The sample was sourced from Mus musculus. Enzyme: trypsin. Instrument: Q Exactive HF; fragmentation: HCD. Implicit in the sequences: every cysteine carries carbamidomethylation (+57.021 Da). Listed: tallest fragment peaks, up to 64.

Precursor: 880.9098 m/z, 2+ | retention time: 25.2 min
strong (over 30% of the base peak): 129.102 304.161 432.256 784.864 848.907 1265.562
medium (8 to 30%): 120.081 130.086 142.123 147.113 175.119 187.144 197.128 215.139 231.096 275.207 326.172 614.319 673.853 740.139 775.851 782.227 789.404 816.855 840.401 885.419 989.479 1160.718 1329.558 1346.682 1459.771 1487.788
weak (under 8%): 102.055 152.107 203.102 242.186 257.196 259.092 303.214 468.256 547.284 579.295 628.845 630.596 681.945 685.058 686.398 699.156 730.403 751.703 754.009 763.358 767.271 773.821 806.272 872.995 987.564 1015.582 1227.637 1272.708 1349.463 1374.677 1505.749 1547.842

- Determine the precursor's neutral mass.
  1759.805 Da, from (m/z − 1.00728) × 2.

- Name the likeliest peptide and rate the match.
  (-17.03)-QVREM(+15.99)EAELEDERK
Probability correct: 99%

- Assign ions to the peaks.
  147.113 y(1)+ +K, 303.214 y(2)+ +R, 432.256 y(3)+ +E, 547.284 y(4)+ +D, 789.404 y(6)+ +LE, 989.479 y(8)+ +AE, 1265.562 y(10)+ +M(+15.99)E, 775.851 y(12)++ +RE, 1329.558 b(11)+, 129.102 y(1)-H2O+, 130.086 y(1)-NH3+, 848.907 precursor-CH4SO++, 102.055 immonium E

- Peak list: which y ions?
  y1, y2, y3, y4, y6, y8, y10 and y12.

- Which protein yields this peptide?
  Myosin-9 (Myh9, Q8VDD5), residues 1590 to 1603.